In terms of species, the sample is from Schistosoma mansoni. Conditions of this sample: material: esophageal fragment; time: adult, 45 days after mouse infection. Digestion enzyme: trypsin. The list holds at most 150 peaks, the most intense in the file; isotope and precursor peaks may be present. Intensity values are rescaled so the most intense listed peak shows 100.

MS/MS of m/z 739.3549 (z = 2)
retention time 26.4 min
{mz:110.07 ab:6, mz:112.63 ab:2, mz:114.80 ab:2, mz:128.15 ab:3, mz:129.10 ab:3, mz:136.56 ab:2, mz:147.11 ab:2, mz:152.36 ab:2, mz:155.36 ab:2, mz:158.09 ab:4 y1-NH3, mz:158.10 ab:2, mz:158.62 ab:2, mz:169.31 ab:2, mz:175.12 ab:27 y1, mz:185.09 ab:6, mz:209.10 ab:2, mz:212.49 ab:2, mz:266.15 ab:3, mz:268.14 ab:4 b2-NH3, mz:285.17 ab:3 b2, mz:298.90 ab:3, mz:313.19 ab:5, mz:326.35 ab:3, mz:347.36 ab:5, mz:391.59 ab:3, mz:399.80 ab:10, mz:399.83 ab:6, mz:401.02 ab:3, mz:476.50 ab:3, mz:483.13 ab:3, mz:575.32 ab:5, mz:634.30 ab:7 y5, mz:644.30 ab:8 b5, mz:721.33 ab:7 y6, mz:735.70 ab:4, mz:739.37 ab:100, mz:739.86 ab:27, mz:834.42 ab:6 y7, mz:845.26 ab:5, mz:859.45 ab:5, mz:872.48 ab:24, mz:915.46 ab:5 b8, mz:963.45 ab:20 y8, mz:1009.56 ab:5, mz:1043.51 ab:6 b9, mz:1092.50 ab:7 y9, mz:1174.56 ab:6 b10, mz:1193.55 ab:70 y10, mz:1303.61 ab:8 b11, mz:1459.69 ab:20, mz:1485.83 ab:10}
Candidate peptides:
- QRTEELSAQMER - 99%
Elemental formula: C58H100N20O23S | Monoisotopic mass: 1476.6991 Da | Matched intensity: 39% | Backbone bonds with an ion: 10 of 11 | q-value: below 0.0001 | Protein match: Putative endophilin B1 (A0A3Q0KS21) | Residues: 242-253 | Protein's organism: Schistosoma mansoni | Order taken from the database: Q1-R2